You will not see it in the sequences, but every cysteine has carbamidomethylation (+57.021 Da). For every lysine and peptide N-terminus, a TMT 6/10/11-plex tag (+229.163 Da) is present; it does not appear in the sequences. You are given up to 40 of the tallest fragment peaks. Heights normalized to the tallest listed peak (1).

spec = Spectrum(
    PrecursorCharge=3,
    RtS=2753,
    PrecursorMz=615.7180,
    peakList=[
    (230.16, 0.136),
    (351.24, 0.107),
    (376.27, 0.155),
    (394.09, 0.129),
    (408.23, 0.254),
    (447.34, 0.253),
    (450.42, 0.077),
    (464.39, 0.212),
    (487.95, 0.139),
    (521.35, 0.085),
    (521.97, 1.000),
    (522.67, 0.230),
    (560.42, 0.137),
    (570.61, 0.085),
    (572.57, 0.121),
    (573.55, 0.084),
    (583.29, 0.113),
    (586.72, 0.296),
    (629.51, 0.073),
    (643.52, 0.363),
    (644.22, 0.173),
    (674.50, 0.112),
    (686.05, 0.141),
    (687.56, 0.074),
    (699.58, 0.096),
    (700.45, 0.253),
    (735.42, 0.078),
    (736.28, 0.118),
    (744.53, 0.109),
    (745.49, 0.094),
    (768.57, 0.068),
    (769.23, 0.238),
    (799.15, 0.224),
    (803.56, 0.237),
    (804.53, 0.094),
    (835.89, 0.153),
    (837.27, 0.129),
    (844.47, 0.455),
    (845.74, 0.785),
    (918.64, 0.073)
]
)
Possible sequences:
- NKIIDENLAK 0.99
PTMs: only the fixed ones | Chemical formula: C74[13C]12H148N17[15N]3O23 | Calculated monoisotopic mass: 1844.1340 Da | Mass error: -1.0 ppm | Matched intensity: 40% | Taxon: Pelagomonas calceolata | Precursor neutral mass: 1844.132 Da | Order taken from the database: N1-K2
Ions assigned:
ion	m/z
b2++	351.24
y1	376.27
y2	447.34
b4++	464.39
b5++	521.97
y3	560.42
b6++	586.72
b7++	643.52
y4	674.50
b9++	735.42
y5	803.56
y5 isotope	804.53
y6	918.64

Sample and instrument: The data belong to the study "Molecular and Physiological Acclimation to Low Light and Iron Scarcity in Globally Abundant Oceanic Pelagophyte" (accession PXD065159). Sample: Pelagomonas calceolata. Cell pellets lysed, proteins reduced, alkylated, trypsin digested, C18 desalted, TMT10plex labelled with pooled reference channels, five sets fractionated by high-pH C18 and analysed on an LTQ Orbitrap Velos. The sample: strain: CCMP1756; material: cells; medium: Aquil synthetic seawater; mixed conditions: iron replete, deplete and resupply at high and low light, day and night, plus pooled reference; fraction: 3. Cleavage enzyme: trypsin. Mass spectrometer: LTQ Orbitrap Velos. Fragmentation method: CID. The fragment scans are low resolution (about ±0.5 m/z).